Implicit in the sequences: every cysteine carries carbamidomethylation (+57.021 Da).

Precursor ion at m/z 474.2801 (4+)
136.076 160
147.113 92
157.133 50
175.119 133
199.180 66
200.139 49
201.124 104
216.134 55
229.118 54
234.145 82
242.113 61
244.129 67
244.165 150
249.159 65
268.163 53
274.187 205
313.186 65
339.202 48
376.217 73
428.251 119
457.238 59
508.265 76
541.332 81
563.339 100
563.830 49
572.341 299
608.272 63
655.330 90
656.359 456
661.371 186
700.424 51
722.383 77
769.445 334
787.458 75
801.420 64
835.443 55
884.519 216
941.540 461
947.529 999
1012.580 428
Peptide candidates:
1. KADILDILAGPSKPVAASK, probability 99%
Molecular formula: C85H148N22O26
Explained intensity: 53%
Source protein: Uncharacterized protein (SMACR_00137, A0A8S8ZMI0)
Measured neutral mass: 1893.091 Da
Order not fixed by the main ion series: K1-A2, D3-I4, P11-K13, P14-V15
Explained peaks:
y10	941.540
b6	656.359
y11	1012.580
b7	769.445
y6	572.341
y9	884.519
b4	428.251
int DI-CO	201.124
y12^2+	563.339
y1	147.113
y2	234.145
b5	541.332
y4	376.217
int PSK	313.186
int GPS	242.113
y2-H2O	216.134
int DI	229.118
b2	200.139
int LAGP	339.202

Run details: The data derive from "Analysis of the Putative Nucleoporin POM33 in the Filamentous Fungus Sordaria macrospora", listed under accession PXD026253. This sample is of Sordaria macrospora origin. Recorded for this sample: material: mycelium; medium: biomalt maize medium (BMM), liquid; time: 3 days growth; extract: anti-TagRFP-T pulldown, in-gel tryptic digest. The enzyme used for digestion was trypsin. Acquisition instrument: Q Exactive HF. Fragment peaks have been charge-reduced to 1+ wherever their charge could be determined.